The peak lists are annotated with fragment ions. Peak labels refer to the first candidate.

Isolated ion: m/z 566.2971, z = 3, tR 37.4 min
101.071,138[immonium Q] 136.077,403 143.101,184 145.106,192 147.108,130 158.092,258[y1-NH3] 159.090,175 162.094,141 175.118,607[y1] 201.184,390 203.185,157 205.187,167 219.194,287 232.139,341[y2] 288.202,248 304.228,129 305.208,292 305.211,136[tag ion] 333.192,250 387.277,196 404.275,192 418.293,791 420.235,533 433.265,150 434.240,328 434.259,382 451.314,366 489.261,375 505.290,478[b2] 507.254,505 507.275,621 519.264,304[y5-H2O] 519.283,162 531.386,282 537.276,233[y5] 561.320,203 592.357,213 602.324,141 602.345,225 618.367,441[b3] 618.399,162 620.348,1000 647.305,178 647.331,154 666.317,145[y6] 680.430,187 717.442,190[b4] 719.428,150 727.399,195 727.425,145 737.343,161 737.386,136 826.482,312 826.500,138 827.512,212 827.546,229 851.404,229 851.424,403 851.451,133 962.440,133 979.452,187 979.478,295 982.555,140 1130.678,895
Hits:
1. (itraq8)-EALVDQAEAFSGR, 99%
Formula: C66[13C]7H117N20[15N]O25
Monoisotopic mass: 1695.8735 Da
Matched intensity: 18%
Cleavages seen: 7 of 12
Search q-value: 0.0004
Source protein: Cytochrome P450 (CYP2B6, A0A3G1CJ04)
Protein's organism: Felis catus
Order not shown by the fragments: E1-A2, D5-A7, A9-S11

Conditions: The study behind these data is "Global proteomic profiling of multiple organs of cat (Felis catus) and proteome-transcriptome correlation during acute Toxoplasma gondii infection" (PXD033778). The specimen is from Felis catus. Experimental condition: time: 7 days post-infection. The protease here was trypsin. What were the spectra measured on? TripleTOF 5600.